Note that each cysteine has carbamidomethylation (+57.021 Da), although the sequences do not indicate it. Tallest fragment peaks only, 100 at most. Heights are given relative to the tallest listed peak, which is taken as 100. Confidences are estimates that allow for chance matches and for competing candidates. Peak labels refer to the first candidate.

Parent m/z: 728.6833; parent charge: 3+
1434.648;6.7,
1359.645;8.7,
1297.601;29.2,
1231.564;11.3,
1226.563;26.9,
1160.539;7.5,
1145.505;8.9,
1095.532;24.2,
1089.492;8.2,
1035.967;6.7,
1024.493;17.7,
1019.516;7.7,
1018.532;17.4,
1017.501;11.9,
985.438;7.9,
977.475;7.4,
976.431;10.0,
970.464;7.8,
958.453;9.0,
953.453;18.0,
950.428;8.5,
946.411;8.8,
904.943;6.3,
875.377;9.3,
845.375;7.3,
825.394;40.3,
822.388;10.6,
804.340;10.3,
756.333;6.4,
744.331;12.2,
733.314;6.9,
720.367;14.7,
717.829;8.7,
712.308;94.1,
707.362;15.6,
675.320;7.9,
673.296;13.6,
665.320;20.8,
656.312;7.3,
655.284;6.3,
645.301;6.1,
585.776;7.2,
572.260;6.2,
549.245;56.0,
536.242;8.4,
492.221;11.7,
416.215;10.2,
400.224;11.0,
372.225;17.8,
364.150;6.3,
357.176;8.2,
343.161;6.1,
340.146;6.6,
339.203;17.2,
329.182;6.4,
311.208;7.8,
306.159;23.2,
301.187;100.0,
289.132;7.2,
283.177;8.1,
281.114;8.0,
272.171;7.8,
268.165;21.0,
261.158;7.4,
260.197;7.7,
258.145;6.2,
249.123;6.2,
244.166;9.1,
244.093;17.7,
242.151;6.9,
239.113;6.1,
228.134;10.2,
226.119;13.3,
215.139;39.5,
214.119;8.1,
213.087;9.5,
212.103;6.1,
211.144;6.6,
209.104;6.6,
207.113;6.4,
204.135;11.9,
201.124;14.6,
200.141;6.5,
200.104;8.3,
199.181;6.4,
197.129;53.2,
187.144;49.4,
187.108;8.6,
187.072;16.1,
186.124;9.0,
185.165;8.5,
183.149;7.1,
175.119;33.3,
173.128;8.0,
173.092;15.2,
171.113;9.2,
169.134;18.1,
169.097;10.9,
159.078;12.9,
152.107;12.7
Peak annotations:
* 175.119 = y1+
* 306.159 = y2+
* 492.221 = y4+
* 549.245 = y5+
* 712.308 = y6+
* 825.394 = y7+
* 953.453 = y8+
* 1024.493 = y9+
* 1095.532 = y10+
* 1226.563 = y11+
* 1297.601 = y12+
* 1434.648 = y13+
* 717.829 = y13++
* 985.438 = y18++
* 1035.967 = y19++
* 215.139 = b2+
* 958.453 = b9+
* 1089.492 = b10+
* 1160.539 = b11+
* 1231.564 = b12+
* 1359.645 = b13+
* 289.132 = y2-NH3+
* 976.431 = y18-H2O++
* 197.129 = b2-H2O+
* 268.165 = b3-H2O+
* 536.242 = b10-H2O++
* 187.144 = a2+
* 159.078 = int(GE-CO)
* 173.092 = int(TA)
* 187.072 = int(GE)
* 200.104 = int(AQ)
* 209.104 = int(HA)
* 239.113 = int(TH)
* 242.151 = int(QI)
* 244.093 = int(GGE)
* 249.123 = int(TF)
* 364.150 = int(TFD)
Top hit: LTATFDTHAMAAQIYGGEMR
Reliability: secure, 99%
Mods: none
Formula: C94H146N26O30S2
Theoretical neutral mass: 2183.0140 Da
Mass error: +6.5 ppm
Intensity explained: 52%
Backbone bonds with an ion: 14 of 19
From protein: Acyl-coenzyme A oxidase acox-1.1 (acox-1.1, O62140)
Position in protein: 21-40
Precursor neutral mass: 2183.028 Da
Order taken from the database: A3-T7, G17-E18

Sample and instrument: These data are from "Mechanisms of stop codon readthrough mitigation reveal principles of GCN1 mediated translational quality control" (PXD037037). Organisms in this study: Caenorhabditis elegans and Homo sapiens. Enzymatic digestion was performed using trypsin. These are HCD spectra acquired on Q Exactive HF.